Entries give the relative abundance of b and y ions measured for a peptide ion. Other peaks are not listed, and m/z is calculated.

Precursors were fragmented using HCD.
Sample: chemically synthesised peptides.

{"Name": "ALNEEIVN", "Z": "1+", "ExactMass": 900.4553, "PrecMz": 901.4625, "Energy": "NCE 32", "peaks": [[185.128,160,"b2"],[232.129,130,"y2"],[299.171,250,"b3"],[428.214,440,"b4"],[557.257,1000,"b5"],[670.341,210,"b6"]]}

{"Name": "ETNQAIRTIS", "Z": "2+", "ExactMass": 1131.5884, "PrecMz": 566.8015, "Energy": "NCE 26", "peaks": [[231.098,60,"b2"],[345.140,30,"b3"],[394.735,30,"y7++"],[451.756,120,"y8++"],[473.199,50,"b4"],[476.283,1000,"y4"],[502.280,30,"y9++"],[544.236,80,"b5"],[589.367,680,"y5"],[657.320,40,"b6"],[660.404,670,"y6"],[788.462,210,"y7"],[902.505,210,"y8"]]}

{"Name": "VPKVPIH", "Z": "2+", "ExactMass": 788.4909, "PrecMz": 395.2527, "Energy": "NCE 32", "peaks": [[156.077,920,"y1"],[197.128,90,"b2"],[269.161,70,"y2"],[297.192,70,"y5++"],[325.223,210,"b3"],[345.719,1000,"y6++"],[366.214,820,"y3"],[424.292,40,"b4"],[465.282,410,"y4"],[521.345,10,"b5"],[593.377,280,"y5"],[634.429,30,"b6"],[690.430,130,"y6"]]}

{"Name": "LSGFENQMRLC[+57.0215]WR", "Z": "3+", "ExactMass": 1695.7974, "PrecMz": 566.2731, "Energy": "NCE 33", "peaks": [[175.119,70,"y1"],[201.123,80,"b2"],[461.231,50,"y6++"],[525.260,20,"y7++"],[582.282,130,"y8++"],[634.313,20,"y4"],[646.803,150,"y9++"],[720.337,80,"y10++"],[748.848,800,"y11++"],[792.364,1000,"y12++"]]}

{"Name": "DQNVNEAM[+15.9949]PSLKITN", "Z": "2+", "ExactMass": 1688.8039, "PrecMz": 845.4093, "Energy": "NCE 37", "peaks": [[133.061,370,"y1"],[234.108,180,"y2"],[244.093,1000,"b2"],[347.193,20,"y3"],[358.136,560,"b3"],[457.204,160,"b4"],[475.287,210,"y4"],[571.247,10,"b5"],[588.372,60,"y5"],[675.404,40,"y6"],[700.290,40,"b6"],[771.327,30,"b7"],[772.456,250,"y7"],[919.492,40,"y8"],[990.529,20,"y9"],[1233.614,30,"y11"]]}

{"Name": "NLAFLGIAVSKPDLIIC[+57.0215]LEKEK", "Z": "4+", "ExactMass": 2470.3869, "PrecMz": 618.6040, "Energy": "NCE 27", "peaks": [[147.113,72,"y1"],[228.134,275,"b2"],[299.171,116,"b3"],[460.250,72,"y7++"],[557.835,43,"b11++"],[573.334,58,"y9++"],[619.357,87,"y16+++"],[638.364,348,"y17+++"],[676.059,449,"y18+++"],[679.373,58,"y11++"],[725.082,362,"y19+++"],[743.421,43,"y12++"],[748.761,1000,"y20+++"],[786.937,174,"y13++"],[806.408,116,"y6"],[836.471,304,"y14++"],[871.990,580,"y15++"],[919.492,87,"y7"],[928.532,174,"y16++"],[957.042,696,"y17++"],[1013.584,159,"y18++"]]}

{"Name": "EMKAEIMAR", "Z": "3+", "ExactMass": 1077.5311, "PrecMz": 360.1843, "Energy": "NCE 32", "peaks": [[175.119,520,"y1"],[189.102,20,"y3++"],[246.156,600,"y2"],[377.197,1000,"y3"],[460.222,30,"b4"],[490.281,150,"y4"],[589.265,30,"b5"],[619.323,40,"y5"],[690.360,80,"y6"]]}

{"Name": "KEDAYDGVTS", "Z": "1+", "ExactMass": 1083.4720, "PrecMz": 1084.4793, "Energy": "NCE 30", "peaks": [[207.098,40,"y2"],[258.145,130,"b2"],[373.172,290,"b3"],[444.209,170,"b4"],[607.272,440,"b5"],[641.278,50,"y6"],[722.299,1000,"b6"],[779.321,170,"b7"],[878.389,950,"b8"],[979.437,310,"b9"]]}

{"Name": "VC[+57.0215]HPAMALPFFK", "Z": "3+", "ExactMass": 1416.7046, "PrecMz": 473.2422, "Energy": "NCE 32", "peaks": [[147.113,160,"y1"],[247.613,10,"b4++"],[269.655,250,"y4++"],[283.131,150,"b5++"],[294.181,500,"y2"],[348.651,90,"b6++"],[384.170,20,"b7++"],[397.165,400,"b3"],[441.250,160,"y3"],[494.218,20,"b4"],[538.302,1000,"y4"],[565.255,240,"b5"],[651.386,140,"y5"],[659.825,30,"y11++"],[696.296,260,"b6"],[722.424,120,"y6"],[767.333,460,"b7"],[853.464,100,"y7"],[880.417,70,"b8"],[924.501,50,"y8"],[1021.554,200,"y9"]]}

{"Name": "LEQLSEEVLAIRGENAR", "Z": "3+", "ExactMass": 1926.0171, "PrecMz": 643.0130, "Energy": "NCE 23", "peaks": [[243.134,364,"b2"],[371.193,309,"b3"],[443.746,91,"y8++"],[484.277,91,"b4"],[500.288,55,"y9++"],[549.823,73,"y10++"],[571.309,36,"b5"],[614.344,127,"y11++"],[678.865,218,"y12++"],[722.381,964,"y13++"],[778.923,746,"y14++"],[841.441,36,"b15++"],[842.952,1000,"y15++"],[907.474,291,"y16++"]]}